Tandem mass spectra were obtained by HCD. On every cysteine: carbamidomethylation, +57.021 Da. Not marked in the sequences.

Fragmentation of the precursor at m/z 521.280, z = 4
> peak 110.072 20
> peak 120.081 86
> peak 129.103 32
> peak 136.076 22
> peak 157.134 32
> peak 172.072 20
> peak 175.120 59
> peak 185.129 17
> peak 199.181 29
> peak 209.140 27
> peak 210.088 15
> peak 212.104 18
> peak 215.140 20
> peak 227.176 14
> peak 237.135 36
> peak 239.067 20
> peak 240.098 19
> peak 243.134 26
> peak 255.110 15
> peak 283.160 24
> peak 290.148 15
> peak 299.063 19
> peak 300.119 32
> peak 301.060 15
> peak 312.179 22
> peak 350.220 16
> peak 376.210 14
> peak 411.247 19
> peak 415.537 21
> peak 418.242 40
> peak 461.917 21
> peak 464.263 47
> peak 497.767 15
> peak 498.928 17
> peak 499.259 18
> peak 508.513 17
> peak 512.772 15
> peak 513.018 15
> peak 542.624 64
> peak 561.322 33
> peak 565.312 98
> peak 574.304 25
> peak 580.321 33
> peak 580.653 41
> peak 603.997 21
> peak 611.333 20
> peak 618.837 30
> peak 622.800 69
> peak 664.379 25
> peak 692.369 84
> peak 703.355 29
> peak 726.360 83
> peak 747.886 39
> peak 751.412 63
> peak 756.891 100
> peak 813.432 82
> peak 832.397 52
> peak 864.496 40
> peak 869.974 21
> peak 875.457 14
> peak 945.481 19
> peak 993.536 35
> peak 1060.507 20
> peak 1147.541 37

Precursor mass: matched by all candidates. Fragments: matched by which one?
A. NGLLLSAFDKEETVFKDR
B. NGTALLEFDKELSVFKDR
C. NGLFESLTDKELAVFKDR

B.

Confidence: 99%
Annotated peaks: 175.120: y1, 290.148: y2, 418.242: y3, 565.312: y4, 283.160: y4 2+, 664.379: y5, 751.412: y6, 376.210: y6 2+, 864.496: y7, 993.536: y8, 561.322: y9 2+, 618.837: y10 2+, 692.369: y11 2+, 461.917: y11 3+, 756.891: y12 2+, 813.432: y13 2+, 542.624: y13 3+, 869.974: y14 2+, 580.321: y14 3+, 603.997: y15 3+, 172.072: b2, 747.886: y12-H2O 2+, 255.110: b3-H2O, 945.481: b17-H2O 2+, 157.134: AL-CO internal, 185.129: AL internal, 199.181: LL-CO internal, 215.140: LE-CO internal, 227.176: LL internal, 243.134: LE internal, 120.081: imm F, 580.653: y14 3+ iso1